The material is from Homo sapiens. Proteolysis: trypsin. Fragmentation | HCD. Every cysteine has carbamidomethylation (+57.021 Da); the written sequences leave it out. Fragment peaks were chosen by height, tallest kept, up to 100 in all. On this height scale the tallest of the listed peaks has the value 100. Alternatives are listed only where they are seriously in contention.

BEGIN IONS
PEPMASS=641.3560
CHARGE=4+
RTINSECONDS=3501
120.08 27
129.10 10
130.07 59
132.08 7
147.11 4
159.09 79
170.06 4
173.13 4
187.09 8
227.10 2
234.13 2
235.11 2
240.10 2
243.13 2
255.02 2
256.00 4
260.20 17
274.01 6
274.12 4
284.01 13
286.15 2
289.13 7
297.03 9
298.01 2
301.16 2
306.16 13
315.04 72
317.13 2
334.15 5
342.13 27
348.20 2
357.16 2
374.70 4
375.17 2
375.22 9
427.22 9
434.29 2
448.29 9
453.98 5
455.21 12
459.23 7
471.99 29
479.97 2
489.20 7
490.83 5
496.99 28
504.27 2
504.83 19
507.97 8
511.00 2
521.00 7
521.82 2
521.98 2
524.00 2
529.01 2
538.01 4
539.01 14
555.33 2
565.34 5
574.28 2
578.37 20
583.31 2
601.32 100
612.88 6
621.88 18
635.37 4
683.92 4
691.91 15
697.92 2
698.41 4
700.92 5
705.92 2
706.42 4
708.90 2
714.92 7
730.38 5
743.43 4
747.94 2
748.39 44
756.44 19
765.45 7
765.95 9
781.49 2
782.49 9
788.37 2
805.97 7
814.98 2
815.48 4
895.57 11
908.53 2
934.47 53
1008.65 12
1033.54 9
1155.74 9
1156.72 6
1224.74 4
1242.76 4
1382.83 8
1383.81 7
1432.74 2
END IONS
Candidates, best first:
* VKGRVIEILFSWTVWFPEDIK	high, 99%
PTMs: none
Monoisotopic mass: 2561.4046 Da
Matched intensity: 60%
From protein: ADP-ribosylation factor-binding protein GGA2 (GGA2, Q9UJY4)
Assignments: 120.08 [imm(F)]; 129.10 [y1-18]; 147.11 [y1]; 159.09 [imm(W)]; 227.10 [int. PE]; 235.11 [int. FS]; 243.13 [int. IE]; 260.20 [y2]; 274.12 [int. SW]; 286.15 [int. VW]; 301.16 [y5^2]; 306.16 [int. WF-28]; 334.15 [int. WF]; 342.13 [int. PED]; 357.16 [int. SWT-18]; 374.70 [y6^2]; 375.17 [int. SWT]; 375.22 [y3]; 448.29 [b8^2]; 455.21 [int. PEDI]; 459.23 [y7-17^2]; 489.20 [int. FPED]; 504.27 [y4]; 504.83 [b9^2]; 578.37 [b10^2]; 583.31 [y5-18]; 601.32 [y5]; 612.88 [b11-18^2]; 621.88 [b11^2]; 705.92 [b12-18^2]; 706.42 [b12-17^2]; 714.92 [b12^2]; 730.38 [y6-18]; 748.39 [y6]; 756.44 [b13-18^2]; 765.45 [b13^2]; 765.95 [b13^2 iso1]; 782.49 [b7]; 805.97 [b14-18^2]; 814.98 [b14^2]; 895.57 [b8]; 934.47 [y7]; 1008.65 [b9]; 1033.54 [y8]; 1155.74 [b10]; 1224.74 [b11-18]; 1242.76 [b11]